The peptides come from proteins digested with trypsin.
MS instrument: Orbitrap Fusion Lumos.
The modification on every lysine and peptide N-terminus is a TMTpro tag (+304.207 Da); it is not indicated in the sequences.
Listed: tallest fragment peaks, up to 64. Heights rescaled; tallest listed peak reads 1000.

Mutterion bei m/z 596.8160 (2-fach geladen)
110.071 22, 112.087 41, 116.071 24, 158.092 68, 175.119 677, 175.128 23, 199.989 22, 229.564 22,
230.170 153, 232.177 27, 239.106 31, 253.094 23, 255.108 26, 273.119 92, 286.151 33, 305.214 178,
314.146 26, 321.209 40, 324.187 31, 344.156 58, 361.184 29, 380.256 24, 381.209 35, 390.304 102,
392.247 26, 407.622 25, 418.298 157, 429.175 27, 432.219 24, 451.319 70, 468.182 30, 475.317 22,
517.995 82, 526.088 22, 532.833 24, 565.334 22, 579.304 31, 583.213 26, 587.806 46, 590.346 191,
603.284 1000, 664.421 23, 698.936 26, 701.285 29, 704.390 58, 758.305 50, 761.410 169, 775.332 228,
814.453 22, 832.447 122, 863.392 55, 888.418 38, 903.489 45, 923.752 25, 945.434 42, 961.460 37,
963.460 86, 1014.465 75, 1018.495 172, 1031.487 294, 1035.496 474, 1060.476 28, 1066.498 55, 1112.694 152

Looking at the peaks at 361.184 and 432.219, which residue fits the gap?
The interval measures 71.035 and matches alanine (A), residue mass 71.037.

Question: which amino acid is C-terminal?
That is arginine (R).

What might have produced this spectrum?
IGDGGGAADR (99%)

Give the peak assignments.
{"Imm-R-NH3": 112.087, "y1-NH3": 158.092, "y1": 175.119, "y2-NH3": 273.119, "intact tag": 305.214, "y3-NH3": 344.156, "y3": 361.184, "a1": 390.304, "b1": 418.298, "y4": 432.219, "b2": 475.317, "prec-H2O++": 587.806, "b3": 590.346, "y7": 603.284, "y8-NH3": 701.285, "b5": 704.390, "y9-NH3": 758.305, "b6": 761.410, "y9": 775.332, "b7": 832.447, "b8": 903.489}

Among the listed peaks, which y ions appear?
y1, y3, y4, y7 and y9.

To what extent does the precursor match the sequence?
Using the theoretical m/z of 596.8157, one obtains an error of +0.5 ppm.

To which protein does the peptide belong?
Transitional endoplasmic reticulum ATPase (Vcp, Q01853), residues 590 to 599.